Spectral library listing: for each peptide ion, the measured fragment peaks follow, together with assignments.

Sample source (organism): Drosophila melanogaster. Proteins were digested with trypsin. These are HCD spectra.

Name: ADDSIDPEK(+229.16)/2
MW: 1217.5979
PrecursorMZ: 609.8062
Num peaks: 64
102.055 9 immonium E
104.786 5
106.092 9
112.087 6
116.071 5
120.710 10
136.076 15
138.570 9
141.066 24
149.341 5
157.061 6
158.093 5
159.076 26 a(2)
160.708 7
167.056 6
167.082 5
173.056 15
173.128 18
175.071 11
175.119 22
175.156 6
185.056 10
185.092 5
187.071 54 b(2)
188.610 8
201.124 7
203.066 23
213.814 24
224.462 7
227.139 10
230.114 5
230.170 73 whole tag
231.061 10
239.095 22
252.098 5
259.141 5
276.167 9
282.072 8
284.088 10 b(3)-H2O
285.010 26
299.062 17
300.082 20 internal DDS-H2O
302.098 15 b(3)
303.020 5
313.737 5
316.150 5 internal DSI
318.093 17 internal DDS
333.970 5
344.109 5
346.088 5
353.109 9
355.070 16
370.161 9
371.120 23 b(4)-H2O
376.276 69 y(1)
389.130 11 b(4)
487.308 12 y(2)-H2O
505.319 24 y(2)
524.267 5
539.988 5
602.371 100 y(3)
717.399 10 y(4)
728.579 5
856.457 5
Est. probability: 99%

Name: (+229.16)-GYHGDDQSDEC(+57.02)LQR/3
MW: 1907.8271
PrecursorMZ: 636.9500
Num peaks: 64
110.071 100 immonium H
112.087 4 immonium R-NH3
116.071 4
133.043 7 immonium C(cam)
133.061 4
136.076 6 immonium Y
144.066 21
147.113 6
153.066 4
158.093 5 y(1)-NH3
171.077 6
173.056 5 internal GD
175.119 27 y(1)
181.061 3
189.087 15
199.072 20
217.082 12 internal DE-CO
230.170 29 whole tag
244.093 5 internal DQ
244.166 12
245.077 7 internal DE
246.127 3
268.141 4
269.125 5
280.164 53
286.151 9 y(2)-NH3
287.192 18 b(1)
294.161 34 b(3) 2+
303.178 9 y(2)
314.099 8 internal SDE-H2O
322.672 17 b(4) 2+
332.109 4 internal SDE
344.193 7
380.185 47 b(5) 2+
416.262 6 y(3)
422.261 35 a(2)
425.144 3 internal HGDD
428.695 7 b(6)-H2O 2+
429.303 8
437.208 4
437.699 44 b(6) 2+
446.213 14
450.256 72 b(2)
501.729 5 b(7) 2+
528.371 6
559.320 10 a(3)
576.293 16 y(4)
587.315 15 b(3)
601.424 3
602.760 5 b(9) 2+
672.462 7
687.326 7 y(5)-H2O
705.336 25 y(5)
759.364 6 b(5)
771.529 7
772.534 8
820.363 18 y(6)
874.391 12 b(6)
907.395 26 y(7)
1018.428 20 y(8)-NH3
1035.454 7 y(8)
1150.480 6 y(9)
1265.509 3 y(10)
1322.530 5 y(11)
Est. probability: 99%

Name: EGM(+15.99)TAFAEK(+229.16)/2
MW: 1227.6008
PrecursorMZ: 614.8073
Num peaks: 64
110.072 8
120.081 21 immonium F
124.039 4
141.066 4
145.097 4 internal TA-CO
155.082 5 internal TA-H2O
157.097 4
159.077 4 a(2)
167.082 5
169.061 10 b(2)-H2O
173.092 7 internal TA
176.160 3
185.092 6
187.072 11 b(2)
188.038 3
191.118 7 internal AF-CO
203.085 4
205.064 9 internal GM(+15.99)
213.087 5
219.113 7 internal AF
221.096 3 internal M(+15.99)T-CO
224.103 9
230.170 39 whole tag
231.080 17 internal M(+15.99)T-H2O
238.119 3
242.114 3
249.091 9 internal M(+15.99)T
252.098 14
258.109 3
270.109 12 b(3)-CH4SO
288.102 12
296.125 3
302.150 3
306.112 4 a(3)
307.141 5
316.097 52 b(3)-H2O
320.128 3 internal M(+15.99)TA
325.151 9
334.107 15 b(3)
335.136 11
342.112 4
353.146 6
360.123 5
371.139 4
373.118 10
376.276 56 y(1)
378.178 8
389.150 6
396.188 3
399.134 49
417.144 16 b(4)-H2O
424.184 5
442.174 8
443.159 3
470.171 8
473.330 4
487.309 7 y(2)-H2O
488.182 5 b(5)-H2O
505.320 53 y(2)
576.357 89 y(3)
705.415 3 y(4)-H2O
723.426 100 y(4)
794.463 34 y(5)
895.511 17 y(6)
Est. probability: 99%

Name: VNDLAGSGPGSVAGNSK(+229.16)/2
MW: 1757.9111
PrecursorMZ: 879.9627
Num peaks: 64
155.082 7 internal GP
171.113 5 internal VA
172.108 5
185.129 4 internal LA
186.124 4 a(2)
197.093 5 b(2)-NH3
201.124 8 internal DL-CO
202.082 4 internal NS
212.103 5 internal GPG
214.119 23 b(2)
224.104 8 internal SGP-H2O
226.119 4
229.119 11 internal DL
230.078 27 internal ND
230.170 33 whole tag
240.135 5
242.114 9 internal SGP
271.141 5
281.125 6
284.124 5
297.156 4
299.135 5 internal GSGP
300.156 7 internal DLA
312.119 12 b(3)-NH3
313.187 4
315.167 6 internal GSVA
323.172 6
325.151 4
326.135 5
329.146 98 b(3)
341.146 6
343.162 29 internal NDL
355.162 6
371.158 5
376.277 22 y(1)
397.172 4
397.209 10
400.183 6
414.199 10 internal NDLA
414.235 8 a(4)
426.200 5
442.230 4 b(4)
463.309 34 y(2)
523.297 11 y(9) 2+
577.353 18 y(3)
595.283 4
617.346 4 y(4)-NH3
634.374 83 y(4)
688.384 4 y(5)-NH3
705.411 100 y(5)
804.480 31 y(6)
891.513 21 y(7)
948.534 15 y(8)
1027.573 4 y(9)-H2O
1028.563 4 y(9)-NH3
1045.587 55 y(9)
1084.594 4 y(10)-H2O
1085.582 6 y(10)-NH3
1102.609 45 y(10)
1189.641 17 y(11)
1228.653 5 y(12)-H2O
1229.637 4 y(12)-NH3
1246.661 37 y(12)
1317.700 17 y(13)
Est. probability: 99%

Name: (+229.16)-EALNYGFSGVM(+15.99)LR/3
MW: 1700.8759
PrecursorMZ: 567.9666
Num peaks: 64
110.072 22
112.087 3 immonium R-NH3
115.087 4
116.071 3
119.050 6
120.081 100 immonium F
136.076 84 immonium Y
141.103 4
147.113 9
157.134 6 internal AL-CO
158.093 7 y(1)-NH3
159.077 3
159.092 6
169.098 3
175.119 26 y(1)
177.103 6
185.129 3 internal AL
197.129 4
199.108 4
215.140 3
217.083 3
226.119 3
227.103 8
227.858 4
230.171 34 whole tag
245.182 62
248.181 81
249.053 4
262.152 5
288.204 4 y(2)
301.130 4
331.219 5 a(1)
340.188 6
343.255 5
359.214 13 b(1)
371.241 3 y(3)-CH4SO
376.277 8
402.257 5 a(2)
430.251 30 b(2)
449.292 5
470.310 3 y(4)-CH4SO
511.798 4
513.363 3
515.340 4 a(3)
527.331 14 y(5)-CH4SO
543.335 27 b(3)
591.330 5 y(5)
614.364 27 y(6)-CH4SO
629.385 9 a(4)
657.379 48 b(4)
678.362 13 y(6)
686.406 6
728.453 4
761.431 11 y(7)-CH4SO
792.450 5 a(5)
814.420 4
818.453 11 y(8)-CH4SO
820.444 4 b(5)
832.440 3
860.437 4 b(6)-NH3
877.463 9 b(6)
882.452 3 y(8)
976.476 3
981.518 3 y(9)-CH4SO
Est. probability: 99%